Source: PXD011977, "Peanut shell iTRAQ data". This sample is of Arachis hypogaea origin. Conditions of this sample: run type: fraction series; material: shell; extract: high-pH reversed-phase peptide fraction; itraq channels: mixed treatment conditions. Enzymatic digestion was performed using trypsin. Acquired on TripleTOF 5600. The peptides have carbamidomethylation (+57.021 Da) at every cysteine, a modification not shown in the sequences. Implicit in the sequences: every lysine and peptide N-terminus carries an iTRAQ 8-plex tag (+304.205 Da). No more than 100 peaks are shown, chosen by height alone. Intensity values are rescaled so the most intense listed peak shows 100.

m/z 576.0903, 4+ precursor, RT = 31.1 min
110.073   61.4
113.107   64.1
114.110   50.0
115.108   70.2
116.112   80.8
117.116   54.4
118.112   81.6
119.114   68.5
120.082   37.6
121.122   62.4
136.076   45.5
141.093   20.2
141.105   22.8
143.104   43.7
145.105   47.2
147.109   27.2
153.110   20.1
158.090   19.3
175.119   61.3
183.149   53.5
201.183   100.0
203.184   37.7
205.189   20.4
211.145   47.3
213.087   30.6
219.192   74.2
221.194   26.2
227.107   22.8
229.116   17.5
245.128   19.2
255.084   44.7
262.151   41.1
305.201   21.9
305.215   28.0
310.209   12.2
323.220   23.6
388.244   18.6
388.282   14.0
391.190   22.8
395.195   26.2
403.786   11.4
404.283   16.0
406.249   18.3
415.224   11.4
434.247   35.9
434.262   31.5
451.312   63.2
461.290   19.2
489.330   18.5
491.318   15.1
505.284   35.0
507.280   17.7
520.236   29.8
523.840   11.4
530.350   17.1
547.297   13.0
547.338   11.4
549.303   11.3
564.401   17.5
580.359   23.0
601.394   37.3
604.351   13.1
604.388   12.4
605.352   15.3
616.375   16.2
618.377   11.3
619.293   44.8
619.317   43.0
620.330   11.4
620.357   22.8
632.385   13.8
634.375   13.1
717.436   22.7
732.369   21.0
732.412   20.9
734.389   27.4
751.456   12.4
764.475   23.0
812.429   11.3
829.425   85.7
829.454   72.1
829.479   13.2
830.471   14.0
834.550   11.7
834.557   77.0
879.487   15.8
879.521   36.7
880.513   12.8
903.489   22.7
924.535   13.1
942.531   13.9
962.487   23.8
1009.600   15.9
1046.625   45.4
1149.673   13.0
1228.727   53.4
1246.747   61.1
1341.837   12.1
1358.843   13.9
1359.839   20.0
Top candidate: PKPDLSILPIVEESR
Estimated confidence: 0.99
Modifications: only the fixed ones; Monoisotopic mass: 2300.3565 Da; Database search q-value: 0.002
Peaks accounted for: 175.119 [y_1 +R] | 262.151 [y_2 +S] | 391.190 [y_3 +E] | 520.236 [y_4 +E] | 619.293 [y_5 +V] | 829.454 [y_7 +PI] | 415.224 [y_7++] | 942.531 [y_8 +L] | 734.389 [y_13++] | 834.557 [b_2 +PK] | 1046.625 [b_4 +PD] | 580.359 [b_5++ +L] | 1246.747 [b_6 +S] | 1359.839 [b_7 +I] | 158.090 [y_1-NH3] | 245.128 [y_2-NH3] | 812.429 [y_7-NH3] | 1228.727 [b_6-H2O] | 1341.837 [b_7-H2O] | 310.209 [internal PIV] | 113.107 [reporter ion] | 114.110 [reporter ion] | 115.108 [reporter ion] | 116.112 [reporter ion] | 117.116 [reporter ion] | 118.112 [reporter ion] | 119.114 [reporter ion] | 121.122 [reporter ion]